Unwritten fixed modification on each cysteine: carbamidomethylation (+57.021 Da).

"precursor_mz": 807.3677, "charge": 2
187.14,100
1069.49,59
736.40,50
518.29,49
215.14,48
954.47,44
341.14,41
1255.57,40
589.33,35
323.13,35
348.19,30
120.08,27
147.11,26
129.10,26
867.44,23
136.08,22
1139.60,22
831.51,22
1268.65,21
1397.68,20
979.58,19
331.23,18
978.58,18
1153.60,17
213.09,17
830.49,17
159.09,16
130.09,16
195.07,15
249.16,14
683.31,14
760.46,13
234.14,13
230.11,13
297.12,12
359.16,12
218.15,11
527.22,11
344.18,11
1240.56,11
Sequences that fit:
- ETQWDSMFAGLNSK (99%)
Formula: C70H104N18O24S; Calculated monoisotopic mass: 1612.7192 Da; Intensity explained: 55%; Backbone bonds with an ion: 10 of 13; Taxon: Bacillus atrophaeus; Measured neutral mass: 1612.721 Da; Residues whose order the peaks leave open: E1-Q3, G10-L11
Fragment annotation:
187.14,100 (?)
1069.49,59 (y(10))
736.40,50 (y(7))
518.29,49 (y(5))
215.14,48 (?)
954.47,44 (y(9))
341.14,41 (b(3)-H2O)
1255.57,40 (y(11))
589.33,35 (y(6))
323.13,35 (?)
348.19,30 (y(3))
120.08,27 (imm F)
147.11,26 (y(1))
129.10,26 (y(1)-H2O)
867.44,23 (y(8))
136.08,22 (?)
1139.60,22 (?)
831.51,22 (?)
1268.65,21 (?)
1397.68,20 (?)
979.58,19 (?)
331.23,18 (?)
978.58,18 (?)
1153.60,17 (?)
213.09,17 (b(2)-H2O)
830.49,17 (?)
159.09,16 (imm W)
130.09,16 (y(1)-NH3)
195.07,15 (?)
249.16,14 (?)
683.31,14 (y(12)-H2O++)
760.46,13 (?)
234.14,13 (y(2))
230.11,13 (TQ internal)
297.12,12 (?)
359.16,12 (b(3))
218.15,11 (?)
527.22,11 (b(4)-H2O)
344.18,11 (?)
1240.56,11 (?)

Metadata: Material from Bacillus atrophaeus ATCC 9372 was analysed. Digestion of the proteins employed trypsin. Instrument used: Q Exactive HF.